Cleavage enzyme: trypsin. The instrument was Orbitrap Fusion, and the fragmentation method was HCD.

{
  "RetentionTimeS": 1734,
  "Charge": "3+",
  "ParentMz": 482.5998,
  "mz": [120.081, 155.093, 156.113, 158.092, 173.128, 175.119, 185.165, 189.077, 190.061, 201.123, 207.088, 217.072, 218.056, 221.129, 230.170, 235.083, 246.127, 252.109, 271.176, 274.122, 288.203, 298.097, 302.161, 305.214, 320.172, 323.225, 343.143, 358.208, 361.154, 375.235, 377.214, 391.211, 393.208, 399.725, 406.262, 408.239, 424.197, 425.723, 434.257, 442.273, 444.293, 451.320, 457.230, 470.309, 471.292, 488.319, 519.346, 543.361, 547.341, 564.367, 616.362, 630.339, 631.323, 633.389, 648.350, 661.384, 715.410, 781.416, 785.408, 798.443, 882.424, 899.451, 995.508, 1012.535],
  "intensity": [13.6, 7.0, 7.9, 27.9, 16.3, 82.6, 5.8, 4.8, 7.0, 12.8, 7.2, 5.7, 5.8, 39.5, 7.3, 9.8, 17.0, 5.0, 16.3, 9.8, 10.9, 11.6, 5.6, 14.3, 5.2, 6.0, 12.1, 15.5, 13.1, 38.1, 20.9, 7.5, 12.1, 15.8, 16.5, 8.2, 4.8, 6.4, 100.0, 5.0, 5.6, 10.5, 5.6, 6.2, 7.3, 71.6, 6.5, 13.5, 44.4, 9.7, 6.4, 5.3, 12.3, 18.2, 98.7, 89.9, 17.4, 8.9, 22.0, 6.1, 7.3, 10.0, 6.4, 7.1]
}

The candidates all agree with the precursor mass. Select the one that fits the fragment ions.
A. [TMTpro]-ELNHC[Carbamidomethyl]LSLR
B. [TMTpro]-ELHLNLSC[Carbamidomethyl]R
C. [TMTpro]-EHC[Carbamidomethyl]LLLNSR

(A)
Number of matched b and y ions: 14 for A, 5 for B and 3 for C.

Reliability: 99%
Fragment matches: 158.092: y1-NH3 | 173.128: LS-CO internal | 175.119: y1 | 201.123: LS internal | 246.127: C[Carbamidomethyl]L-CO internal | 252.109: NH internal | 271.176: y2-NH3 | 274.122: C[Carbamidomethyl]L internal | 288.203: y2 | 298.097: HC[Carbamidomethyl] internal | 305.214: cleaved tag | 343.143: C[Carbamidomethyl]LS-H2O internal | 358.208: y3-NH3 | 361.154: C[Carbamidomethyl]LS internal | 375.235: y3 | 391.211: b4-NH3++ | 393.208: y6++ | 399.725: b4++ | 406.262: a1 | 434.257: b1 | 470.309: y4-H2O | 471.292: y4-NH3 | 488.319: y4 | 519.346: a2 | 547.341: b2 | 630.339: y5-H2O | 631.323: y5-NH3 | 633.389: a3 | 648.350: y5 | 661.384: b3 | 781.416: b4-NH3 | 785.408: y6 | 798.443: b4 | 882.424: y7-NH3 | 899.451: y7 | 995.508: y8-NH3 | 1012.535: y8